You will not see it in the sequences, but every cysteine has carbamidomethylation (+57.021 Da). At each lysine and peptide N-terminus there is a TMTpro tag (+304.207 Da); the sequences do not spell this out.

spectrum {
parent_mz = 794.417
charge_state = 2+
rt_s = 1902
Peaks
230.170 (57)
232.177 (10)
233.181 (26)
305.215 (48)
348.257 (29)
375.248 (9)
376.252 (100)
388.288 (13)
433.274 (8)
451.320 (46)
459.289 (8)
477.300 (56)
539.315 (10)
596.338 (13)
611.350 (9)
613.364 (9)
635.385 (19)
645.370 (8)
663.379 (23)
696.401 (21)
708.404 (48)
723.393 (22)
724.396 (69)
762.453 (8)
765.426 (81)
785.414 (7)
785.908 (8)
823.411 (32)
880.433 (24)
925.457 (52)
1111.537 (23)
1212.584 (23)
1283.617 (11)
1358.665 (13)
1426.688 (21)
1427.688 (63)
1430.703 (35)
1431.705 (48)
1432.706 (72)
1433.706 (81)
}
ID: ATWCGPCK
Assignment confidence: 99%
Elemental formula: C57[13C]14H112N14[15N]4O18S2; Bonds covered: 7 of 7; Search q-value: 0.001; Source protein: Thioredoxin (TXN, P10599); Measured neutral mass: 1586.819 Da; Cleavage: one end was not made by the enzyme; Residues whose order the peaks leave open: none
Fragment matches: {"b1": 376.25, "y4": 765.43, "b2": 477.30, "y5": 925.46, "y3": 708.40, "cleaved tag": 305.22, "y1": 451.32, "b4": 823.41, "a1": 348.26, "b5": 880.43, "y7": 1212.58, "b3": 663.38, "y6": 1111.54, "a3": 635.39, "y2": 611.35, "parent-NH3++": 785.91, "b3-H2O": 645.37, "b2-H2O": 459.29, "parent-H2O++": 785.41}

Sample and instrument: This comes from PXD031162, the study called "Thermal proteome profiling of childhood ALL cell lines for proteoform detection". Sample from Homo sapiens. Conditions of this sample: material: cells; health: childhood B cell precursor acute lymphoblastic leukemia; extract: soluble protein after heat treatment; fraction: 56. Proteolysis was carried out with trypsin. Acquisition details: instrument Q Exactive HF, fragmentation HCD.